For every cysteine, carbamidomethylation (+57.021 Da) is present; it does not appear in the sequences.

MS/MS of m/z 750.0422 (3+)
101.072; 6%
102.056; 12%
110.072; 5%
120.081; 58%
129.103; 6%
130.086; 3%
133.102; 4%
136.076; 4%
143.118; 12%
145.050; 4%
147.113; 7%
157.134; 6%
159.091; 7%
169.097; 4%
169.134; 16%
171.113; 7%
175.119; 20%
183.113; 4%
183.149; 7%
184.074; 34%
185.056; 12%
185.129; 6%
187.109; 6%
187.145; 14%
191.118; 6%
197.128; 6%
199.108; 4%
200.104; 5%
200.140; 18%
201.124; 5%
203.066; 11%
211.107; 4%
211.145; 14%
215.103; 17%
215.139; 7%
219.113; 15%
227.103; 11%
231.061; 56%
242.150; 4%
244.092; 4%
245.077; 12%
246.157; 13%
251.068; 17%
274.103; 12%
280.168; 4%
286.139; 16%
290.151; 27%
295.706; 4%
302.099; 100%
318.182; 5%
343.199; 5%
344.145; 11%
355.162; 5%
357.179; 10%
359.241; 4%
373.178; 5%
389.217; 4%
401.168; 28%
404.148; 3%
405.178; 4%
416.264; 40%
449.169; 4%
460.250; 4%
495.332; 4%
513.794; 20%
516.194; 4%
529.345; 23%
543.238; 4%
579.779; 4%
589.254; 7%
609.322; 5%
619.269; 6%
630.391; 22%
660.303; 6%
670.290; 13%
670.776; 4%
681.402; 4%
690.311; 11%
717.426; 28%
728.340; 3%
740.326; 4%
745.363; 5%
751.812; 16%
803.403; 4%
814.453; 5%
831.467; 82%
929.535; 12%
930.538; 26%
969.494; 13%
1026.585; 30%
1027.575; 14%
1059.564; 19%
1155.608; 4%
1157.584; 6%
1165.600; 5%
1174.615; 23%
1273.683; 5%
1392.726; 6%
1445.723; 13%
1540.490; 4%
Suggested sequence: DDAVFAALGDVDEVNSTLGLAR
Probability: 99%
Modified residues: none | Formula: C96H154N26O36 | Monoisotopic mass: 2247.1019 Da | Precursor error: +1.3 ppm | Bond coverage: 17 of 21 | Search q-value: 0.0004 | Protein: Corrinoid adenosyltransferase MMAB (D9Q98_005331, A0A9D4YVR6) | Protein's organism: Chlorella vulgaris | Measured neutral mass: 2247.105 Da
Identified fragments:
102.056  E immonium
120.081  F immonium
143.118  int(AV-CO)
157.134  int(AL-CO)
171.113  int(AV)
175.119  y1
185.129  int(AL)
187.109  int(DV-CO)
187.145  int(TL-CO)
191.118  int(FA-CO)
197.128  int(TL-H2O)
203.066  a2
215.103  int(DV)
215.139  int(TL)
219.113  int(FA)
231.061  b2
242.150  int(ALG)
245.077  int(DE)
246.157  y2
274.103  a3
286.139  int(DAV)
290.151  int(FAA)
302.099  b3
318.182  int(AVF)
344.145  int(VDE)
357.179  int(ALGD)
359.241  y3
389.217  int(AVFA)
401.168  b4
416.264  y4
529.345  y5
619.269  b6
630.391  y6
690.311  b7
717.426  y7
803.403  b8
814.453  y8-NH3
831.467  y8
930.538  y9
1157.584  y11-NH3
1174.615  y11
1273.683  y12
1445.723  y14

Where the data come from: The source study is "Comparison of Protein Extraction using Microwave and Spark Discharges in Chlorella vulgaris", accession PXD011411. The sample was prepared from Chlorella vulgaris. Recorded for this sample: material: whole cells; treatment: spark discharge; extract: pellet; time: directly processed. The proteins had been digested by trypsin. Instrument = Q Exactive; fragmentation = HCD.